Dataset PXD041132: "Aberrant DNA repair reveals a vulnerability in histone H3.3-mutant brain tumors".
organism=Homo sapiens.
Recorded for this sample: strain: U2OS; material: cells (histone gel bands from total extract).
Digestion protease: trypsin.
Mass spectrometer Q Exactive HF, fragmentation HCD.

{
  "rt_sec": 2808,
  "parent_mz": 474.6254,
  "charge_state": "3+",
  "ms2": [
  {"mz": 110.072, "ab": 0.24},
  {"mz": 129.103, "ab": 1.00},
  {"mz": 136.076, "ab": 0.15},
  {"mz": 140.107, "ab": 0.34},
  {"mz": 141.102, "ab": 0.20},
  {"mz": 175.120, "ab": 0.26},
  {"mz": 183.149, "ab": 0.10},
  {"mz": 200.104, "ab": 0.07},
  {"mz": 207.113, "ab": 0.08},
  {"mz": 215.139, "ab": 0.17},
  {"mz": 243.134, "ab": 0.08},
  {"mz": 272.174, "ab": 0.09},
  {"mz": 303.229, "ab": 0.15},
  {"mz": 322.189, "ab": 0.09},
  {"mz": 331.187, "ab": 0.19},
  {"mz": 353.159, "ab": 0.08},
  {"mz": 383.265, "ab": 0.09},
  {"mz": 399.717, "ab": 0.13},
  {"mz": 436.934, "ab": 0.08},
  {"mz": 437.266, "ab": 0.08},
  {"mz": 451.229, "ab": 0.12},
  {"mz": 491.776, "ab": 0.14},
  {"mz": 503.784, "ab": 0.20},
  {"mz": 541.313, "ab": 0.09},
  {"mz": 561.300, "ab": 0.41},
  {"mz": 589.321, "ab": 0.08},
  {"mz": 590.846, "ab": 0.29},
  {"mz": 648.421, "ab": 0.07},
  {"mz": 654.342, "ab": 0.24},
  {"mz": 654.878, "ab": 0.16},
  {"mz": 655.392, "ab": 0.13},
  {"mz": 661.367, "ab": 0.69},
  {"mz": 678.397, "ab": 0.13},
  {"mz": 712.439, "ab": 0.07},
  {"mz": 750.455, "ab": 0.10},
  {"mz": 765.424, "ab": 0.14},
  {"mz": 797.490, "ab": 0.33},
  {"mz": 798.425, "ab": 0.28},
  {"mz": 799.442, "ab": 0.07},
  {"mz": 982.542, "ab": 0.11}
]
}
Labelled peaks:
mz,ion
175.12,y(1)
451.23,y(3)
661.37,y(5)
331.19,y(5)(2+)
798.43,y(6)
399.72,y(6)(2+)
982.54,y(7)
491.78,y(7)(2+)
541.31,y(8)(2+)
590.85,y(9)(2+)
436.93,y(10)(3+)
383.27,internal VVK(prop)
110.07,immonium H
437.27,y(10)(3+) 13C
Rank 1: IKVVK(prop)HPIFER
Assignment confidence: very likely
Modified residues: propionylation on K5 | Molecular formula: C68H112N18O15 | Calculated monoisotopic mass: 1420.8555 Da | Error: -0.8 ppm | Share of listed intensity explained: 37% | Protein: DnaJ homolog subfamily B member 11 (DNAJB11, Q9UBS4) | Residues: 243-253 | Protein's organism: Homo sapiens | Precursor neutral mass: 1420.854 Da | Order not shown by the fragments: P7-I8, F9-E10